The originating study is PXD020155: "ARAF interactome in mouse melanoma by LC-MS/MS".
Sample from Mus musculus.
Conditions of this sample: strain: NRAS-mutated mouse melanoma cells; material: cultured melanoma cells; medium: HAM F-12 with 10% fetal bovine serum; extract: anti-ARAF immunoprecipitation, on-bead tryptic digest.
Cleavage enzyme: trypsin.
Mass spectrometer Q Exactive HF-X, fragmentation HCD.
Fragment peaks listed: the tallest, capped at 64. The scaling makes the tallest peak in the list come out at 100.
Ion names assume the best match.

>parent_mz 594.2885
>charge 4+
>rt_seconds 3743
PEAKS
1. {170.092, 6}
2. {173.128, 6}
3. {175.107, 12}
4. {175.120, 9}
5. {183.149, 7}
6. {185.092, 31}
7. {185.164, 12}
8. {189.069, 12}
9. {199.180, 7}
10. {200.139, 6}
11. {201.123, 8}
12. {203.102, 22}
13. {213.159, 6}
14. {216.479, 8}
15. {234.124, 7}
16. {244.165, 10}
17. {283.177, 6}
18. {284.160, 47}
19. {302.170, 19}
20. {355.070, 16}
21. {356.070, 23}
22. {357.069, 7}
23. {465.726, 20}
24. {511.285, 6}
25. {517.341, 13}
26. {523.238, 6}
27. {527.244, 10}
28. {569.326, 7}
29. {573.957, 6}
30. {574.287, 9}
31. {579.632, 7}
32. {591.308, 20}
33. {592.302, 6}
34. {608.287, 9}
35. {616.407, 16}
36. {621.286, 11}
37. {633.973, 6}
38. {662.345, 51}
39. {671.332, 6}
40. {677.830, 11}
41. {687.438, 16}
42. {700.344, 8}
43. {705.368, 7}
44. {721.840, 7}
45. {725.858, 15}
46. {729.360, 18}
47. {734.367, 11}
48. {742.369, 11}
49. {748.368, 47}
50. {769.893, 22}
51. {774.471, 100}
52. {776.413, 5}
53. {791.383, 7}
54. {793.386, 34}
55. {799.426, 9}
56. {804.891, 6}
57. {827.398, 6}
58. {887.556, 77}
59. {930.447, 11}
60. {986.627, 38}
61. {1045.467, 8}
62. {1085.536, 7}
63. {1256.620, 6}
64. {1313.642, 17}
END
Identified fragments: y1 175.120, b2 189.069, y8^2 465.726, y9^2 523.238, y5-NH3 574.287, y5 591.308, y11^2 608.287, y6 662.345, y18^3 671.332, y19^3 700.344, y20^3 729.360, y21^3 748.368, b15^2 791.383, y7 793.386, y8 930.447, y9 1045.467
Proposed peptide: MGSSIERMGPLGLDHMASSIER (prob. 0.99)
Modified residues: none
Molecular formula: C97H164N30O33S3
Precursor mass error: +0.4 ppm
Cleavages seen: 11 of 21
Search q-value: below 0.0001
Order not fixed by the main ion series: I5-L11, G12-L13, S18-E21
Probably co-isolated: TTVISAVGTIVK/2 at m/z 594.86, with b2 203.102, b3 302.170, y7 687.438, y8 774.471, y9 887.556, y10 986.627